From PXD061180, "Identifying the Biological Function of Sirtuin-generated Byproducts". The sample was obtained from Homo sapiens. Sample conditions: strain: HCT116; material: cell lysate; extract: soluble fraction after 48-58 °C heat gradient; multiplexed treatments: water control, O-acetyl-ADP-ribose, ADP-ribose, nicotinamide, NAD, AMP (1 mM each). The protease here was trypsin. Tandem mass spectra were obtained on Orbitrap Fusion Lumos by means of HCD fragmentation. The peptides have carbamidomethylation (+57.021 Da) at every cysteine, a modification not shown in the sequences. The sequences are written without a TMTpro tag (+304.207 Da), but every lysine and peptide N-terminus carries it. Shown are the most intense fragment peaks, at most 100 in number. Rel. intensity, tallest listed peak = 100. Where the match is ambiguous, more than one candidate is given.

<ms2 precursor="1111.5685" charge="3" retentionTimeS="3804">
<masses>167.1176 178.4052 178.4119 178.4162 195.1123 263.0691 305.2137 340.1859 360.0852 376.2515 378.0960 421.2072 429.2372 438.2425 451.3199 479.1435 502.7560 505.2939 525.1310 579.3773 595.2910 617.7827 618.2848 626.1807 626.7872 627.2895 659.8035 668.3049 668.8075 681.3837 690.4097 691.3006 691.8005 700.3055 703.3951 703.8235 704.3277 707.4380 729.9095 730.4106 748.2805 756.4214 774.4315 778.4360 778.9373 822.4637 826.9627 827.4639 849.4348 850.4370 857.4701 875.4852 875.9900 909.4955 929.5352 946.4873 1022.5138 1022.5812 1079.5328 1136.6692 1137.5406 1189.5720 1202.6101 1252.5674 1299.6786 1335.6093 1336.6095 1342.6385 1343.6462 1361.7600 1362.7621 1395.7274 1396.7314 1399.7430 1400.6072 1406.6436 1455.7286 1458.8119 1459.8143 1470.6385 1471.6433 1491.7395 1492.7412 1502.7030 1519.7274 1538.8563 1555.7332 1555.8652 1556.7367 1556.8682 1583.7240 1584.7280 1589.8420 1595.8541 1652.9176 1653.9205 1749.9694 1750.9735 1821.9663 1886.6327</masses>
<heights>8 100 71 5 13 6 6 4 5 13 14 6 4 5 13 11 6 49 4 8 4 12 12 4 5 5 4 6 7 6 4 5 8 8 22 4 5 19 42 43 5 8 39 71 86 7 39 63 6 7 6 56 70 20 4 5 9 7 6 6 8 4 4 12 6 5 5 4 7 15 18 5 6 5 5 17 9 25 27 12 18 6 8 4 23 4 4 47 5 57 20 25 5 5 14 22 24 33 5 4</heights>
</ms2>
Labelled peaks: intact tag (305.2137) | internal PEL (340.1859) | b1 (376.2515) | internal M[Oxidation]DD (378.0960) | internal PPPE (421.2072) | internal LLSD (429.2372) | y1 (451.3199) | internal TM[Oxidation]DD (479.1435) | b2 (505.2939) | internal M[Oxidation]DDM[Oxidation] (525.1310) | y2 (579.3773) | y9++ (681.3837) | y3-NH3 (690.4097) | b4 (703.3951) | y3 (707.4380) | y10++ (729.9095) | y10++ M+1 (730.4106) | b5-H2O (756.4214) | b5 (774.4315) | y11++ (778.4360) | y11++ M+1 (778.9373) | y4 (822.4637) | y12++ (826.9627) | y12++ M+1 (827.4639) | b6-H2O (857.4701) | b6 (875.4852) | y5 (909.4955) | b7 (1022.5138) | y6 (1022.5812) | b8 (1137.5406) | b9 (1252.5674) | b10-CH4SO (1335.6093) | b10-CH4SO M+1 (1336.6095) | y9 (1361.7600) | y9 M+1 (1362.7621) | b11-CH4SO (1406.6436) | y10 (1458.8119) | y10 M+1 (1459.8143) | b11 (1470.6385) | b11 M+1 (1471.6433) | b12-CH4SO (1519.7274) | a12 (1555.7332) | y11 (1555.8652) | a12 M+1 (1556.7367) | y11 M+1 (1556.8682) | b12 (1583.7240) | b12 M+1 (1584.7280) | y12 (1652.9176) | y12 M+1 (1653.9205) | y13 (1749.9694) | y13 M+1 (1750.9735)
Call: AEPTATM[Oxidation]DDM[Oxidation]ALPPPPPELLSDQQK, probability 99%
PTMs: oxidation on M7 and oxidation on M10
Formula: C132[13C]14H236N30[15N]4O49S2
Monoisotopic mass: 3331.6813 Da
Mass error: +0.7 ppm
Explained intensity: 68%
Cleavages seen: 20 of 24
From protein: Ras-associated and pleckstrin homology domains-containing protein 1 (RAPH1, Q70E73)
Position in protein: 1191-1215
Organism: Homo sapiens
Order not shown by the fragments: P3-T4, M10-A11, P17-L19